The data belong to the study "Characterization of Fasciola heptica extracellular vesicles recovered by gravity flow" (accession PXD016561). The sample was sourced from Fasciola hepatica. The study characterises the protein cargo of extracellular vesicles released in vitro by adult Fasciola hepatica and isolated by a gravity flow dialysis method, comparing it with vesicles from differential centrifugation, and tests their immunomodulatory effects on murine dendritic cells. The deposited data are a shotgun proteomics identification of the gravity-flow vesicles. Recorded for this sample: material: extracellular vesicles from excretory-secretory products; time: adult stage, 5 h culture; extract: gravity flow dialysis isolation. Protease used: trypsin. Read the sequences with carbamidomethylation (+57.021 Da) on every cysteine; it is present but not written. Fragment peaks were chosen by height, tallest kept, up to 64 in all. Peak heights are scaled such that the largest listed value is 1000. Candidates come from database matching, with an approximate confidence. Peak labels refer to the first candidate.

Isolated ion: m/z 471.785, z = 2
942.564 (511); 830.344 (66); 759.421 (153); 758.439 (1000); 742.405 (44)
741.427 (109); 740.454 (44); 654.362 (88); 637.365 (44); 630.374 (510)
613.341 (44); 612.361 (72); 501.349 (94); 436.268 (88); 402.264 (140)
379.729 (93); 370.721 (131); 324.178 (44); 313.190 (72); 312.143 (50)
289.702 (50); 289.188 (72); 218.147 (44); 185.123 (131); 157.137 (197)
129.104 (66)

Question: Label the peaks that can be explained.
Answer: 218.147 [y2+ +AK], 289.188 [y3+ +A], 402.264 [y4+ +L], 501.349 [y5+ +V], 630.374 [y6+ +E], 758.439 [y7+ +Q], 379.729 [y7++], 436.268 [y8++ +L], 313.190 [b3+ +ALQ], 612.361 [y6-H2O+], 741.427 [y7-NH3+], 370.721 [y7-H2O++], 637.365 [b6-NH3+], 942.564 [p+]

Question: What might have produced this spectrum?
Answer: ALQEVLAAK
P(correct): 0.99
Alternative assignments: none in contention

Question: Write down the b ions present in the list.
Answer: b3.

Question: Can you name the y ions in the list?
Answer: y2, y3, y4, y5, y6, y7 and y8.